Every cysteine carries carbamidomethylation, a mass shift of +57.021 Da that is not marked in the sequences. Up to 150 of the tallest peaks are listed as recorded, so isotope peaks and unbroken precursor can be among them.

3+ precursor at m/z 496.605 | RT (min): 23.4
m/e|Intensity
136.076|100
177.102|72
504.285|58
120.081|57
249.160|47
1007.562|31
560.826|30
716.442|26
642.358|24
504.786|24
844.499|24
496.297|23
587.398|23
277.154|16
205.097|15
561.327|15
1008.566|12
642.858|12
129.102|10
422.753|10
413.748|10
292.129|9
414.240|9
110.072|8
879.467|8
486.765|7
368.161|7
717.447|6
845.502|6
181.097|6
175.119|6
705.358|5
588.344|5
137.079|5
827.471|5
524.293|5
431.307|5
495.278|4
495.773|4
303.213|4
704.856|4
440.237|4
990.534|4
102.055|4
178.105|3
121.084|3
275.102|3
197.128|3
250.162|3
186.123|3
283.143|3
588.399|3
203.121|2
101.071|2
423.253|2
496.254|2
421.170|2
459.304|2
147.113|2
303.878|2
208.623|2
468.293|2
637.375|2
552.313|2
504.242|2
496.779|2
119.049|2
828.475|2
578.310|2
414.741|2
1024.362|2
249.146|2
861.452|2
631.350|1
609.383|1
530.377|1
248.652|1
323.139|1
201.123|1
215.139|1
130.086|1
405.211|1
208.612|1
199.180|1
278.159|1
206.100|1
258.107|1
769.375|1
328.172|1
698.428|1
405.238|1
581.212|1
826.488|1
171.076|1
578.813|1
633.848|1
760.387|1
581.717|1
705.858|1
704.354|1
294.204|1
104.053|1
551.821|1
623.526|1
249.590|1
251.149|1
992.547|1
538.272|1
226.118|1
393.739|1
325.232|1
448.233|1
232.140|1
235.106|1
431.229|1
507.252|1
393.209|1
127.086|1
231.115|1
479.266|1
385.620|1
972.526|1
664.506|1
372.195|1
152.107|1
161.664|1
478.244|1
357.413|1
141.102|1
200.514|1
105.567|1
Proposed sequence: GFYIYQEGVKRK 0.99
Modifications: none
Molecular formula: C70H106N18O18
Theoretical neutral mass: 1486.7932 Da
Share of listed intensity explained: 81%
Order not shown by the fragments: G1-F2
Explained peaks: 101.071 = Q immonium, 102.055 = E immonium, 120.081 = F immonium, 121.084 = F immonium isotope, 129.102 = y1-H2O, 130.086 = y1-NH3, 136.076 = Y immonium, 137.079 = Y immonium isotope, 147.113 = y1, 177.102 = a2, 178.105 = a2 isotope, 205.097 = b2, 206.100 = b2 isotope, 249.160 = internal-YI-CO, 250.162 = internal-YI-CO isotope, 258.107 = internal-QE, 277.154 = internal-YI, 278.159 = internal-YI isotope, 292.129 = internal-YQ, 294.204 = y5^2, 303.213 = y2, 368.161 = b3, 405.211 = internal-IYQ, 413.748 = y7-H2O^2, 414.240 = y7-NH3^2, 414.741 = y7-NH3^2 isotope, 421.170 = internal-YQE, 422.753 = y7^2, 423.253 = y7^2 isotope, 431.307 = y3, 504.285 = y8^2, 504.786 = y8^2 isotope, 530.377 = y4, 551.821 = y9-H2O^2, 552.313 = y9-NH3^2, 560.826 = y9^2, 561.327 = y9^2 isotope, 587.398 = y5, 588.399 = y5 isotope, 633.848 = y10-NH3^2, 642.358 = y10^2, 642.858 = y10^2 isotope, 698.428 = y6-H2O, 716.442 = y6, 717.447 = y6 isotope, 826.488 = y7-H2O, 827.471 = y7-NH3, 828.475 = y7-NH3 isotope, 844.499 = y7, 845.502 = y7 isotope, 990.534 = y8-NH3, 1007.562 = y8, 1008.566 = y8 isotope

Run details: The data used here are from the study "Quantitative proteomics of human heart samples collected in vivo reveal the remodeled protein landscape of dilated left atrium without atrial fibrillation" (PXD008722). The sample was taken from Homo sapiens. Recorded for this sample: material: right atrium biopsy; clinical group: mitral valve regurgitation; fraction: 5. Peptides were generated by digestion with trypsin. Precursors were fragmented using HCD; instrument: Q Exactive.